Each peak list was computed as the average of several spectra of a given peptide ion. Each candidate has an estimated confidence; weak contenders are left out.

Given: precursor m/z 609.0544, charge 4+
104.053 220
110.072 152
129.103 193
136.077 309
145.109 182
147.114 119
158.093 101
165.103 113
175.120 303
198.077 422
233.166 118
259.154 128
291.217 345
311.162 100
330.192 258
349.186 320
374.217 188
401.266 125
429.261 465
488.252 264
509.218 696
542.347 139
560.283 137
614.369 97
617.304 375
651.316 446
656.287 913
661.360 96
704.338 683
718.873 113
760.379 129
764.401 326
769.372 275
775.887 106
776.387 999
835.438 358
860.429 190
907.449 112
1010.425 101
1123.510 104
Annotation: 136.077: Y immonium; 145.109: whole tag; 158.093: y1-NH3; 175.120: y1; 259.154: b1; 330.192: b2; 349.186: y3; 401.266: a3; 429.261: b3; 509.218: y4; 542.347: b4; 656.287: y5; 661.360: b9^2; 718.873: b10^2; 769.372: y6; 776.387: b11^2
Assignment: (itraq4)-NAVINYK(itraq4)DDDDILFC(cam)SSR (prob. 99%)
PTMs: an iTRAQ 4-plex tag on the N-terminus, an iTRAQ 4-plex tag on K7 and carbamidomethylation on C15
Molecular formula: C99[13C]6H165N27[15N]2O35S
Calculated mass: 2432.1886 Da
Cleavages seen: 12 of 17

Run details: Derived from Plasmodium falciparum. Ion dissociation was performed by HCD.